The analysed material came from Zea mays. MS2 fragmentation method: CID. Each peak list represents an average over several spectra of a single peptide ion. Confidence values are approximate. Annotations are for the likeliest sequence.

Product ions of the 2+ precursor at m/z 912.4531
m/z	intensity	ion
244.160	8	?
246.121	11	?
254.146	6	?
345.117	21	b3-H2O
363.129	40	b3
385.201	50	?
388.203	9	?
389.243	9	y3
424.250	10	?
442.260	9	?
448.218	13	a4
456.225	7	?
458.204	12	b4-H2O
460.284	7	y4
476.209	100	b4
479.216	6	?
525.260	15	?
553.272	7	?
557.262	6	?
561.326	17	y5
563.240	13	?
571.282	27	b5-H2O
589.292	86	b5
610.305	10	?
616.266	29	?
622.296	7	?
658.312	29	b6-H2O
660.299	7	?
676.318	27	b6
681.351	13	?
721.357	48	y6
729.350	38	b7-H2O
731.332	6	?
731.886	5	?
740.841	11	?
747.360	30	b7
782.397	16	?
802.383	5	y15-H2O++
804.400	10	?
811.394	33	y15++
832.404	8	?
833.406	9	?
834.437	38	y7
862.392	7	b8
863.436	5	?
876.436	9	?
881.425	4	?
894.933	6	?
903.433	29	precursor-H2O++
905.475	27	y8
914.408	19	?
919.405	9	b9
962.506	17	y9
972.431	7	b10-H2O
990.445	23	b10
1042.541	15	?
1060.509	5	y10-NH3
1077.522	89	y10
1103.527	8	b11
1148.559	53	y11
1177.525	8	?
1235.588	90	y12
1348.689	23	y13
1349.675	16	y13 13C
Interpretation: TTC(+57.02)IISAN(+0.98)GALC(+57.02)TATLR (99%)
Formula: C74H130N22O27S2
Calculated monoisotopic mass: 1822.8917 Da
Intensity explained: 74%
Cleavages seen: 13 of 16